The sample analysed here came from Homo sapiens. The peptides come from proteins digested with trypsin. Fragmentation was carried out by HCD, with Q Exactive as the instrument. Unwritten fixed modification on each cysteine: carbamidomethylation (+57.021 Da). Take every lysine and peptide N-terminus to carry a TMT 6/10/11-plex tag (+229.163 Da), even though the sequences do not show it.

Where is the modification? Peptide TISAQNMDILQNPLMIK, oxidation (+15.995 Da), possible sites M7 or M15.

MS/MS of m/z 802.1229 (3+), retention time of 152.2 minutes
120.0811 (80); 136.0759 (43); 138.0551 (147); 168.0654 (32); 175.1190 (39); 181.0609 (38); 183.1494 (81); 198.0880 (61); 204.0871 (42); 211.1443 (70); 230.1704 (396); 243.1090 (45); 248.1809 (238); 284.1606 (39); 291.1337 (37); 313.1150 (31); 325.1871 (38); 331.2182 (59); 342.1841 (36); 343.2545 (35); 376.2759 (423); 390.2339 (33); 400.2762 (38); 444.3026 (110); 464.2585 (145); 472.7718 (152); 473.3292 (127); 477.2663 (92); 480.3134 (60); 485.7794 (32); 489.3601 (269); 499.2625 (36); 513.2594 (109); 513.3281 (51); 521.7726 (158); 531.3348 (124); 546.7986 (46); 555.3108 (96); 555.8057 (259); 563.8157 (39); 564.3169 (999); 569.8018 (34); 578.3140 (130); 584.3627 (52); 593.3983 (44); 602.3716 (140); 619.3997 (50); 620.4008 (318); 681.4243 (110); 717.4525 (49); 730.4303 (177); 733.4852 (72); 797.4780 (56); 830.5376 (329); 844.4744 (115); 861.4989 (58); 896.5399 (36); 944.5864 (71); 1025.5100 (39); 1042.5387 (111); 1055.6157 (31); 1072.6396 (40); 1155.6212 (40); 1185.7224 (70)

For y3+ at 620.4008, y4+ at 733.4852 and y5+ at 830.5376, M7 gives a match and placement on M15 gives none. The modification sits at M7, so the peptide is TISAQNM[+15.9949]DILQNPLMIK.

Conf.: very likely
Peak annotations: 230.1704: cleaved tag, 325.1871: NPL internal, 331.2182: b1+, 342.1841: PLM internal, 376.2759: y1+, 444.3026: b2+, 489.3601: y2+, 513.3281: b3-H2O+, 531.3348: b3+, 584.3627: b4-H2O+, 602.3716: b4+, 620.4008: y3+, 730.4303: b5+, 733.4852: y4+, 830.5376: y5+, 844.4744: b6+, 944.5864: y6+, 1042.5387: b8-CH4SO+, 1055.6157: y7-NH3+, 1072.6396: y7+, 1155.6212: b9-CH4SO+, 1185.7224: y8+